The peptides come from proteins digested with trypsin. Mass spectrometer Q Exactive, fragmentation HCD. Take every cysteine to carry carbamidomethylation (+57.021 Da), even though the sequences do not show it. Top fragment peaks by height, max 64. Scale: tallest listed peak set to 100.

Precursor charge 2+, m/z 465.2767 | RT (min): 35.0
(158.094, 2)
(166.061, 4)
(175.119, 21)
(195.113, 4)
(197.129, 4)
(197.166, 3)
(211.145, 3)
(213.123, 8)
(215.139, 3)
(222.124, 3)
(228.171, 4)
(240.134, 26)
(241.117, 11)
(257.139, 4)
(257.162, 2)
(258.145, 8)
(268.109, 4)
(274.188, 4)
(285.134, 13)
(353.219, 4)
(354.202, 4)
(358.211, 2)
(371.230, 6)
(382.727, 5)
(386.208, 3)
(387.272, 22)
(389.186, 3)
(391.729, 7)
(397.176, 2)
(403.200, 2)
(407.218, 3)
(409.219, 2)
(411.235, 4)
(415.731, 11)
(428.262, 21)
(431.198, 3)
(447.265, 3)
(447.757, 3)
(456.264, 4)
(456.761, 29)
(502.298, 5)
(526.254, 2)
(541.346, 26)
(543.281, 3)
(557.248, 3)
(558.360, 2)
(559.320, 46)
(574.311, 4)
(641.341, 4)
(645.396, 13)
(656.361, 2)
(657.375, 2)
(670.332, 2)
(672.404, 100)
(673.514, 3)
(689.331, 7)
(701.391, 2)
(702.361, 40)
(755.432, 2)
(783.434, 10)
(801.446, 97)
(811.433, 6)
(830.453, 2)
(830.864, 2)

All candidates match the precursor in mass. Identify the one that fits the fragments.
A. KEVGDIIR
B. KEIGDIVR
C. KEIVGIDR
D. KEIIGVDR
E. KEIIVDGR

(B)
Looking at matched b and y ions, we get 5 for A, 12 for B, 7 for C, 7 for D and 7 for E.

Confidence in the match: 90%
Marked peaks:
ion	m/z
y1-NH3	158.09
y1	175.12
b2-H2O	240.13
b2-NH3	241.12
y2-NH3	257.16
b2	258.15
y2	274.19
b3-H2O	353.22
b3-NH3	354.20
b3	371.23
y3	387.27
p-NH3^2	456.76
y4	502.30
b5-NH3	526.25
b5	543.28
y5	559.32
b6	656.36
y6	672.40
b7	755.43
y7-H2O	783.43
y7	801.45